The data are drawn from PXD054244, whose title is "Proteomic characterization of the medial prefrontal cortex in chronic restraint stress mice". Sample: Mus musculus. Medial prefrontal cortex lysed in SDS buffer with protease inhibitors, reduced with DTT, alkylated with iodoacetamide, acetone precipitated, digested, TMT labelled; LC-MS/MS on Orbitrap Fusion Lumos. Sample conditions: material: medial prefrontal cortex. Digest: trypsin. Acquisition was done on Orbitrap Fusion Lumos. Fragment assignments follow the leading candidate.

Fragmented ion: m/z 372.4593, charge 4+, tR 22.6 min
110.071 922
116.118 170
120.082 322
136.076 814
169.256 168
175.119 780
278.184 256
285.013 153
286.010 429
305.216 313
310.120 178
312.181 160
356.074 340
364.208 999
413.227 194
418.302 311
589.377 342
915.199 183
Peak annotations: y(1) +R 175.119, y(2) +H 312.181, y(3) +T 413.227, b(1) +[TMTpro]-L 418.302, b(2)++ +H 278.184, b(4)++ +GD 364.208, immonium H 110.071, immonium Y 136.076, tag ion 305.216
Peptide call: [TMTpro]-LHGDLAYTHR (prob. 99%)
PTMs: a TMTpro tag on the N-terminus; Molecular formula: C60[13C]7H104N18[15N]2O18; Theoretical neutral mass: 1485.8013 Da; Precursor mass error: +4.6 ppm; Intensity explained: 68%; Bond coverage: 6 of 9; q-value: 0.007; Protein match: Sorting nexin-15 (Snx15, Q91WE1)